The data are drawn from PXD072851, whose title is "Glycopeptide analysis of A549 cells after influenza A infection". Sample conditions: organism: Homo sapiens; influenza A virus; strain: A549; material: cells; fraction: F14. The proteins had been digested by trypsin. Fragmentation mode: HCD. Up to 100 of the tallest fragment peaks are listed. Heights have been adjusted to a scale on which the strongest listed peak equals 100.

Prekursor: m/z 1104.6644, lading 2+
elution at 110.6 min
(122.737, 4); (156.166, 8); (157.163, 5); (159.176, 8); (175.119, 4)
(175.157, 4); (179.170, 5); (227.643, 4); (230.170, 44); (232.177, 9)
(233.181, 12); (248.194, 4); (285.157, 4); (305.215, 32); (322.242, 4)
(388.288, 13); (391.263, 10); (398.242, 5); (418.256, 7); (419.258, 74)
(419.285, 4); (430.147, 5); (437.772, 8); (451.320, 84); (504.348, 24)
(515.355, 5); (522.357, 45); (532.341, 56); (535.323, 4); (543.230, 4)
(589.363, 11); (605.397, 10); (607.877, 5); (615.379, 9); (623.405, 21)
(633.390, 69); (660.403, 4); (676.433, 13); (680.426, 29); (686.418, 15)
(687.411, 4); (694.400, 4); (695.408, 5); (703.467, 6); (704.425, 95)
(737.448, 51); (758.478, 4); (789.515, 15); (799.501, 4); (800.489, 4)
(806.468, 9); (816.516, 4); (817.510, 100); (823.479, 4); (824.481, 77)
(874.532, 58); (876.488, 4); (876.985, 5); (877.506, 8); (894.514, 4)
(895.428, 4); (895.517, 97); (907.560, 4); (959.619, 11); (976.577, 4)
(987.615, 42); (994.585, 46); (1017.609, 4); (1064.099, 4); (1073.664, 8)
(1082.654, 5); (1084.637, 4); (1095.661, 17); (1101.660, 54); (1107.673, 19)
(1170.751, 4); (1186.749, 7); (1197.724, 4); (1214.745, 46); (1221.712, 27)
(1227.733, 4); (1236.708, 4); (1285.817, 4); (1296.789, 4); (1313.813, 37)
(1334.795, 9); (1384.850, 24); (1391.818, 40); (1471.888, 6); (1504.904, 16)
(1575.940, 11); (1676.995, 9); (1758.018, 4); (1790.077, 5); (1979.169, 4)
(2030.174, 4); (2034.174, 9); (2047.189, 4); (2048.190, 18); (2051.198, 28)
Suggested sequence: (tmtpro)-NLTALGLNLVASGGTAK(tmtpro)
Confidence: 0.99
Molecular formula: C85[13C]14H172N22[15N]4O29; Explained intensity: 82%; Organism: Homo sapiens; Observed mass: 2207.314 Da; Order taken from the database: none
Assigned peaks:
285.157  int. GLN
305.215  tag ion
391.263  a1
398.242  int. LGLN
419.258  b1
451.320  y1
504.348  a2
522.357  y2
532.341  b2
605.397  a3
615.379  b3-H2O
623.405  y3
633.390  b3
676.433  a4
680.426  y4
686.418  b4-H2O
704.425  b4
737.448  y5
789.515  a5
799.501  b5-H2O
800.489  b5-NH3
806.468  y6-H2O
817.510  b5
824.481  y6
874.532  b6
877.506  y7-H2O
895.517  y7
959.619  a7
976.577  y8-H2O
987.615  b7
994.585  y8
1073.664  a8
1084.637  b8-NH3
1095.661  precursor-H2O²⁺
1101.660  b8
1107.673  y9
1186.749  a9
1197.724  b9-NH3
1214.745  b9
1221.712  y10
1285.817  a10
1296.789  b10-NH3
1313.813  b10
1334.795  y11
1384.850  b11
1391.818  y12
1471.888  b12
1504.904  y13
1575.940  y14
1676.995  y15
1758.018  b16
1790.077  y16